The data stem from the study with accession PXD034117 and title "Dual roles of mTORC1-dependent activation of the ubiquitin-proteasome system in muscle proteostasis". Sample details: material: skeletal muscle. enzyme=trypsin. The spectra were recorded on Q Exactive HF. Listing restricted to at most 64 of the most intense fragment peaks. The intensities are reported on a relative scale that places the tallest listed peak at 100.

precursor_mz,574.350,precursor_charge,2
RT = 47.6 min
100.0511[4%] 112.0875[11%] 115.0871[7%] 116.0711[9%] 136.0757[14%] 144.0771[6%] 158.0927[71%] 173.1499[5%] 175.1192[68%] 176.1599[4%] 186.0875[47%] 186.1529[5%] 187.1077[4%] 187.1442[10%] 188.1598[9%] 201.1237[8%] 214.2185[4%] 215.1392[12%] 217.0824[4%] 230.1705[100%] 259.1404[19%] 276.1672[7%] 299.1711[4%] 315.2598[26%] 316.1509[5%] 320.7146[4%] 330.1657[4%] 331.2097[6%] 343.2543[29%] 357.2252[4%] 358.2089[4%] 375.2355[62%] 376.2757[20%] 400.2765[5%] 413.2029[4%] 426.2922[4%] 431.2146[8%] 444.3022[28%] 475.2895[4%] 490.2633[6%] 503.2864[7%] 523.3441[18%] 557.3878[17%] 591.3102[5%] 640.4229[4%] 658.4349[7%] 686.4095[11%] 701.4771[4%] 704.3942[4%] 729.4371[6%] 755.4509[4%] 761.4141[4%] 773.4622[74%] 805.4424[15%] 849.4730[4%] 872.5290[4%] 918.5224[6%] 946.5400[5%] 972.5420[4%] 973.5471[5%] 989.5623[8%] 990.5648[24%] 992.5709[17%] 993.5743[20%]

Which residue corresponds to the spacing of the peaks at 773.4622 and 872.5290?
The difference is 99.0668, which corresponds to valine (V), residue mass 99.0684.

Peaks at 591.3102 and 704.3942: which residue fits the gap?
gap=113.0840; residue=leucine or isoleucine (L/I); residue mass=113.0841

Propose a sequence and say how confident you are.
[TMT6plex]-ITLTDVTR
How sure: near certain, 99%

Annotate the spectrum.
imm R-NH3 at 112.0875, y1-NH3 at 158.0927, y1 at 175.1192, internal TL-CO at 187.1442, internal VT at 201.1237, internal TL at 215.1392, internal TD at 217.0824, tag ion at 230.1705, y2-NH3 at 259.1404, y2 at 276.1672, a1 at 315.2598, internal TDV at 316.1509, internal LTD at 330.1657, b1 at 343.2543, y3-H2O at 357.2252, y3-NH3 at 358.2089, y3 at 375.2355, b2-H2O at 426.2922, internal TLTD at 431.2146, b2 at 444.3022, y4 at 490.2633, b3 at 557.3878, y5 at 591.3102, b4-H2O at 640.4229, b4 at 658.4349, y6 at 704.3942, b5-H2O at 755.4509, b5 at 773.4622, y7 at 805.4424, b6 at 872.5290

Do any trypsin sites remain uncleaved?
No missed cleavages.

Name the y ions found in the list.
y1, y2, y3, y4, y5, y6 and y7.